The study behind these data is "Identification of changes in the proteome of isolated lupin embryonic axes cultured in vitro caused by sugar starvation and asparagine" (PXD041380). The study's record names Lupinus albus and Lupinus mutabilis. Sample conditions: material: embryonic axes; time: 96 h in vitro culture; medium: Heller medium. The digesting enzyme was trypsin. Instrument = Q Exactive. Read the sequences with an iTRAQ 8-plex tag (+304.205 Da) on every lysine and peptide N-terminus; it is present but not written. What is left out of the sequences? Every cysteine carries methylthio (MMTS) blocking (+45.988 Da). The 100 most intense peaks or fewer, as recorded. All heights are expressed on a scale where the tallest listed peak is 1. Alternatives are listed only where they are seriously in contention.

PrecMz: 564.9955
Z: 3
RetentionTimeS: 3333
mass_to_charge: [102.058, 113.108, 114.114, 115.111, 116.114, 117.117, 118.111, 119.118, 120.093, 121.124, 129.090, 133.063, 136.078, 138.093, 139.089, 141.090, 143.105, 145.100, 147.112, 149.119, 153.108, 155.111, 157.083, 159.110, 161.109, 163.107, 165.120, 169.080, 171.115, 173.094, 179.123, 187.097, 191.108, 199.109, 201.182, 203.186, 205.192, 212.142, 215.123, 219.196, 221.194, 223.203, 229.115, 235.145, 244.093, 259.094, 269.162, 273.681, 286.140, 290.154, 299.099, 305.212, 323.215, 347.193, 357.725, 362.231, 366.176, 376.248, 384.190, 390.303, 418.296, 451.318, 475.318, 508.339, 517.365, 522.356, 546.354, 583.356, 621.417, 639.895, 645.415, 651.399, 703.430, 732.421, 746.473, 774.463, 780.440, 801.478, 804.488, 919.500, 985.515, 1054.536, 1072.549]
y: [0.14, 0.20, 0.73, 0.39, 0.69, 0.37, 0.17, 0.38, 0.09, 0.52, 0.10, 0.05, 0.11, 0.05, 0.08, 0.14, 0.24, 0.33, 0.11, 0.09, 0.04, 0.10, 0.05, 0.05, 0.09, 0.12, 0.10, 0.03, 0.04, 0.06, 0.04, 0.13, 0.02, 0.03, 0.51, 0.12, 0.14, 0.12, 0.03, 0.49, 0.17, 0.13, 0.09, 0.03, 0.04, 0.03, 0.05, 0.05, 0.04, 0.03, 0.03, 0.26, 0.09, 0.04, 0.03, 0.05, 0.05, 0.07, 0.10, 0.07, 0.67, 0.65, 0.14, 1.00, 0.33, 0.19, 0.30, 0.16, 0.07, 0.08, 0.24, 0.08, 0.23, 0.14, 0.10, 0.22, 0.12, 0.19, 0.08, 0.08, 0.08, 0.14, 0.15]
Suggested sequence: LVEGAN(-17.03)GGSIGK
ID confidence: moderate, 75%
Measured neutral mass: 1691.965 Da
Peak assignments: y2 (508.339); reporter (114.114); reporter (116.114); b1 (418.296); y1 (451.318); reporter (115.111); reporter (119.118); reporter (117.117); b2 (517.365); cleaved tag (305.212); b4 (703.430); b5 (774.463); reporter (113.108); reporter (118.111); b9 (1072.549); b9-H2O (1054.536); a5 (746.473); y6-H2O (804.488); b8 (985.515); y7 (919.500); a1 (390.303); y3 (621.417); int VEG (286.140); int N(-17.03)GGS (299.099)